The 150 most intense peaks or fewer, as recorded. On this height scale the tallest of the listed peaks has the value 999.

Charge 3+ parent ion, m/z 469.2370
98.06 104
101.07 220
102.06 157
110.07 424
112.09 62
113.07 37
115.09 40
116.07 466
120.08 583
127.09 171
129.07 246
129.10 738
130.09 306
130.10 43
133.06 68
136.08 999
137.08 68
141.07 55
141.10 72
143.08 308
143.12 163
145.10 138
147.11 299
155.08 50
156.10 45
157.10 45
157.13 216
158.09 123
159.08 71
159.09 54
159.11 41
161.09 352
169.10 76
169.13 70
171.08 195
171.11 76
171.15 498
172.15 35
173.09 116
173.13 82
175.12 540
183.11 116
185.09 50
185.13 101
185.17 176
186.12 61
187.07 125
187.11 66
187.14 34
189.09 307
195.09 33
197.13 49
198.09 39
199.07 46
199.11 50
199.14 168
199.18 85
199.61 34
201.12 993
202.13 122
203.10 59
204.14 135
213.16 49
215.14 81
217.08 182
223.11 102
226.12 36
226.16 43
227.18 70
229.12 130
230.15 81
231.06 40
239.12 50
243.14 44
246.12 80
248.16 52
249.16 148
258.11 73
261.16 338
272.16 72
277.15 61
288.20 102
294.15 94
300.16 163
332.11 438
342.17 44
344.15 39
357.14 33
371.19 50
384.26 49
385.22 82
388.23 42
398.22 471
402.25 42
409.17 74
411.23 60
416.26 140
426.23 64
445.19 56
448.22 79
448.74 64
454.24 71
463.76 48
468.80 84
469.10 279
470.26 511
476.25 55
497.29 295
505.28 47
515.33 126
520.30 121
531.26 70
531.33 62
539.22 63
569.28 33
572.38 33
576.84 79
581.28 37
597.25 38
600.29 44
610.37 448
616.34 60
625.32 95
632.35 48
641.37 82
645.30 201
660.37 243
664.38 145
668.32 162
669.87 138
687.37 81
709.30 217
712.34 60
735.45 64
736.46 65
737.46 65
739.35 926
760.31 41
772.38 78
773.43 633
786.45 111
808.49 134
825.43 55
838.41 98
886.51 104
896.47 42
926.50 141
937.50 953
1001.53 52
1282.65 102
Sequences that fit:
- STTDDLYLVHGGK	very high
Precursor error: +0.5 ppm; Bond coverage: 9 of 12; Neutral mass: 1404.689 Da
What each peak is: {"136.08": "Imm-Y", "129.10": "y1-H2O", "773.43": "y7", "398.22": "y4", "610.37": "y6", "332.11": "internal TDD", "110.07": "Imm-H", "161.09": "a2", "261.16": "y3", "189.09": "b2", "130.09": "y1-NH3", "147.11": "y1", "497.29": "y5", "171.08": "b2-H2O", "204.14": "y2", "886.51": "y8", "137.08": "Imm-Y isotope", "187.11": "y2-NH3", "186.12": "y2-H2O", "445.19": "internal TDDL", "344.15": "internal DDL", "199.61": "y4^2+"}

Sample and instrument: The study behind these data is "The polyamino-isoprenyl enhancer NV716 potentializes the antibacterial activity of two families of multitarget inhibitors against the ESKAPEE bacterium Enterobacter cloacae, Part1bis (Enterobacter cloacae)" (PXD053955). Sample organism: Enterobacter cloacae. Experimental condition: strain: ATCC 23355; material: cell lysate; extract: streptavidin enrichment of click-labelled proteins. Enzyme: trypsin. These spectra were measured on Q Exactive Plus. Fragments with a clear isotope pattern were recalculated as singly charged ions.